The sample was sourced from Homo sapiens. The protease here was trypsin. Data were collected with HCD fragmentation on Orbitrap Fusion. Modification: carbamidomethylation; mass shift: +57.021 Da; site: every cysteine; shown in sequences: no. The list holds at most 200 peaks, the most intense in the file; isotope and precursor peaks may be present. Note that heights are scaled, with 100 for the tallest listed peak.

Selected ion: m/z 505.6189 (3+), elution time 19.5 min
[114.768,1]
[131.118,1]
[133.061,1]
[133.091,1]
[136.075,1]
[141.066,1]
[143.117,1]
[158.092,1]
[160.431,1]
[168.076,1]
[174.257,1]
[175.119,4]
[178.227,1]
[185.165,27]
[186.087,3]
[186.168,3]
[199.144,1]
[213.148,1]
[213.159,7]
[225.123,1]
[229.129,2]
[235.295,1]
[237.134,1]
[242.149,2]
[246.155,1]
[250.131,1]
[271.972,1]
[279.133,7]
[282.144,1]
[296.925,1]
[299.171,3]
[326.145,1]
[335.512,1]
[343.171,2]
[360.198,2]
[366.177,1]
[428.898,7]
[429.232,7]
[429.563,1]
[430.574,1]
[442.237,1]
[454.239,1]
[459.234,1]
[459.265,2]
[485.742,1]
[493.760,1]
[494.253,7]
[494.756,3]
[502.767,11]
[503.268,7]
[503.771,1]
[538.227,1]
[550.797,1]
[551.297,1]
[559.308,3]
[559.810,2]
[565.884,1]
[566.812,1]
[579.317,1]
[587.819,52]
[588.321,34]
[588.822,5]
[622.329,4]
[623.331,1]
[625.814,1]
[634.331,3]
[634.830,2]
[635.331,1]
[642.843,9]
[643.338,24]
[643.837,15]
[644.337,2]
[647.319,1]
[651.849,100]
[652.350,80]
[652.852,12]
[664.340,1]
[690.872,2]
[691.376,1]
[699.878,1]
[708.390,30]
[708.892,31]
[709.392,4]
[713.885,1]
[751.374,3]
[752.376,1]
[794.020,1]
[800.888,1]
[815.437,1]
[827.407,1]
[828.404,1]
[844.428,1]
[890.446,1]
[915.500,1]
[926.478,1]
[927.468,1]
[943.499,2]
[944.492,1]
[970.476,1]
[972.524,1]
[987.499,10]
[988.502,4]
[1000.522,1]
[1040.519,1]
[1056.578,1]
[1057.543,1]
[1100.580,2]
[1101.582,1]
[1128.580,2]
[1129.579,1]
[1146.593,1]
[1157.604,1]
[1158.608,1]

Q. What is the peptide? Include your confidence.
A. VLQGLPREYVNAR - near certain

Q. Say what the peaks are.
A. immonium Y (136.075); y1-NH3+ (158.092); y1+ (175.119); a2+ (185.165); internal-QG (186.087); a2+ M+1 (186.168); b2+ (213.159); y2-NH3+ (229.129); internal-LQ (242.149); y2+ (246.155); internal-LQG (299.171); y3-NH3+ (343.171); y3+ (360.198); y4-NH3+ (442.237); y7++ (454.239); y4+ (459.265); y8-H2O++ (493.760); y8-NH3++ (494.253); y8-NH3++ M+1 (494.756); y8++ (502.767); y8++ M+1 (503.268); y8++ M+2 (503.771); y9-NH3++ (550.797); y9-NH3++ M+1 (551.297); y9++ (559.308); y9++ M+1 (559.810); y10++ (587.819); y10++ M+1 (588.321); y10++ M+2 (588.822); y5+ (622.329); y5+ M+1 (623.331); y11-H2O++ (642.843); y11-NH3++ (643.338); y11-NH3++ M+1 (643.837); y11-NH3++ M+2 (644.337); y11++ (651.849); y11++ M+1 (652.350); y11++ M+2 (652.852); y12-NH3++ (699.878); y12++ (708.390); y12++ M+1 (708.892); y12++ M+2 (709.392); y6+ (751.374); y6+ M+1 (752.376); y7-NH3+ (890.446); y8-NH3+ (987.499); y8-NH3+ M+1 (988.502); b9+ (1056.578); y9-NH3+ (1100.580); y9-NH3+ M+1 (1101.582); y10-NH3+ (1157.604); y10-NH3+ M+1 (1158.608)

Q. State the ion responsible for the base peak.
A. You are looking at y11++ at m/z 651.849, which corresponds to the last 11 residues (QGLPREYVNAR), charge 2+.

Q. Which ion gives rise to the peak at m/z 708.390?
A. The peak at m/z 708.390 comes from y12++, that is, the last 12 residues (LQGLPREYVNAR), charge 2+.